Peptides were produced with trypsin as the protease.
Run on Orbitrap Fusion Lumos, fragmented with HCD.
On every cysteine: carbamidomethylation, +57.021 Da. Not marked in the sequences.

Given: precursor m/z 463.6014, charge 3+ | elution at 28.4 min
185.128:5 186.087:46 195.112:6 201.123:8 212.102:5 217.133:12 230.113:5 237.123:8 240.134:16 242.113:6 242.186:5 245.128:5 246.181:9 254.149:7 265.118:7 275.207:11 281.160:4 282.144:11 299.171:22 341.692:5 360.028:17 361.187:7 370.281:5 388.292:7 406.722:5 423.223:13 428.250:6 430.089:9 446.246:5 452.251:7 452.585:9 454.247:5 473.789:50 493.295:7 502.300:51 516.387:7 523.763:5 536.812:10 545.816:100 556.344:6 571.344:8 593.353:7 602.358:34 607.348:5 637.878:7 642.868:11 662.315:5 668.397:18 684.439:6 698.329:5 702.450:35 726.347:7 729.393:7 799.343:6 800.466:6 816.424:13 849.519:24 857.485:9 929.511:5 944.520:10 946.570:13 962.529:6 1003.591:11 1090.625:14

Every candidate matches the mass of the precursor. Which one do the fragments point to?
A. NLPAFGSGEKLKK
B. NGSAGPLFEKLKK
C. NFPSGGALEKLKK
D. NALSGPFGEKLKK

Result: D, NALSGPFGEKLKK.

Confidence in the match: 0.99
Peak labels:
mz,ion
185.13,int(AL)
186.09,b2
201.12,int(LS)
217.13,int(PF-CO)
242.11,int(SGP)
242.19,int(KL)
245.13,int(PF)
275.21,y2
281.16,b3-H2O
282.14,b3-NH3
299.17,b3
370.28,y3-H2O
388.29,y3
428.25,int(GEKL)
473.79,y8++
493.30,y9-H2O++
502.30,y9++
516.39,y4
536.81,y10-H2O++
545.82,y10++
593.35,y11-H2O++
602.36,y11++
637.88,y12++
684.44,y6-H2O
702.45,y6
849.52,y7
946.57,y8
1003.59,y9
1090.63,y10